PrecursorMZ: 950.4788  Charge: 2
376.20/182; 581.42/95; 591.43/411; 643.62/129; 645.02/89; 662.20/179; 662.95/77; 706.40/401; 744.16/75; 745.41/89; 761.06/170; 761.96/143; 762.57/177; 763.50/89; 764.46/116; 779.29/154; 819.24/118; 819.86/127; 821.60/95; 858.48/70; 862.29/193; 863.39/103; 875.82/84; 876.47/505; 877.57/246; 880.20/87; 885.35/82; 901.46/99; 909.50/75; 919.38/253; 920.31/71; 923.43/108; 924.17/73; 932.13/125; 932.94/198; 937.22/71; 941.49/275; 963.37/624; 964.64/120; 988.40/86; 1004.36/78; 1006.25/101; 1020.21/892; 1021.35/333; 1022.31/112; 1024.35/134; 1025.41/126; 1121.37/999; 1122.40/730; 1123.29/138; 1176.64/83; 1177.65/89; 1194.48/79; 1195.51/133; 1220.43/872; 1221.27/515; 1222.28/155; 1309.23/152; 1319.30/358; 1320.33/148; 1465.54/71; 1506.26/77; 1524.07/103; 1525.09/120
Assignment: YSNSEVVTGSGLDSQK(tmt) - 0.99
Mods: a TMT 6/10/11-plex tag on K16 | Error: +0.3 ppm | Intensity explained: 70% | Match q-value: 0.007 | Precursor neutral mass: 1898.943 Da | Residues whose order the peaks leave open: Y1-E5, S14-Q15
Peaks accounted for: y1 (376.20); y3 (591.43); b6-H2O (662.20); y4 (706.40); b7-H2O (761.06); b7 (779.29); y5 (819.24); y6-H2O (858.48); b8-H2O (862.29); b8-H2O isotope (863.39); y6 (876.47); y6 isotope (877.57); b8 (880.20); b9-H2O (919.38); b9 (937.22); precursor-H2O^2 (941.49); y7 (963.37); b10-H2O (1006.25); y8 (1020.21); y8 isotope (1021.35); b10 (1024.35); y9 (1121.37); y9 isotope (1122.40); b12 (1194.48); y10 (1220.43); y10 isotope (1221.27); y11 (1319.30); y11 isotope (1320.33)

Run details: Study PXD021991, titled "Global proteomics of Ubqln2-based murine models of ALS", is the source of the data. Species in the dataset: Homo sapiens and Mus musculus. Conditions of this sample: material: hippocampus; tmt channels: Ubqln2 knockout and wild type littermates mixed; method: TMT10-plex SPS-MS3, Orbitrap Fusion; fraction: 6. Peptides were produced with trypsin as the protease. The experiment used CID for fragmentation. Low-resolution MS/MS; allow 0.5 m/z on fragment masses.